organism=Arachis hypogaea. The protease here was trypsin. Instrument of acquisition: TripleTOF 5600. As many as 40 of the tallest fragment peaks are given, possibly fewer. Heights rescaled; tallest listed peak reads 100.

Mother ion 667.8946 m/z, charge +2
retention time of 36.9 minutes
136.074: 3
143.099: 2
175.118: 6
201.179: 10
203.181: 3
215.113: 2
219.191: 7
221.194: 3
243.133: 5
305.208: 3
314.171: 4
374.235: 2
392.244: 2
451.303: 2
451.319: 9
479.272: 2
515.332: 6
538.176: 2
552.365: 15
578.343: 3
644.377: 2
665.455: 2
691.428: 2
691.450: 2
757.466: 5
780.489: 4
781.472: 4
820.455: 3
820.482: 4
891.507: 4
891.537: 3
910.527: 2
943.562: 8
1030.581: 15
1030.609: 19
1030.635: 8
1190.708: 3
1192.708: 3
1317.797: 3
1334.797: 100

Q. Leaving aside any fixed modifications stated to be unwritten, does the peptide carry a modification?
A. Modified: yes (an iTRAQ 8-plex tag on the N-terminus).

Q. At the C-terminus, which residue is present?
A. Arginine (R).

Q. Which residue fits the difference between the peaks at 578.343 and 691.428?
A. A gap of 113.085 fits leucine or isoleucine (L/I), residue mass 113.084.

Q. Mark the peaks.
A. 175.118 y1+ +R, 515.332 y5+, 644.377 y6+ +E, 757.466 y7+ +L, 943.562 y9+ +SV, 392.244 b1+ +[iTRAQ8plex]-S, 479.272 b2+ +S, 578.343 b3+ +V, 691.428 b4+ +L, 820.482 b5+ +E, 891.507 b6+ +A, 215.113 y2-NH3+, 314.171 y6-NH3++, 1334.797 p+

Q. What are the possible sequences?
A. [iTRAQ8plex]-SSVLEALVGR
Certainty: almost certain

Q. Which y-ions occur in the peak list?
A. y1, y5, y6, y7 and y9.

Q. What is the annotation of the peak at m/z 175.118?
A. The ion y1+ accounts for m/z 175.118: the last residue (R), charge 1+.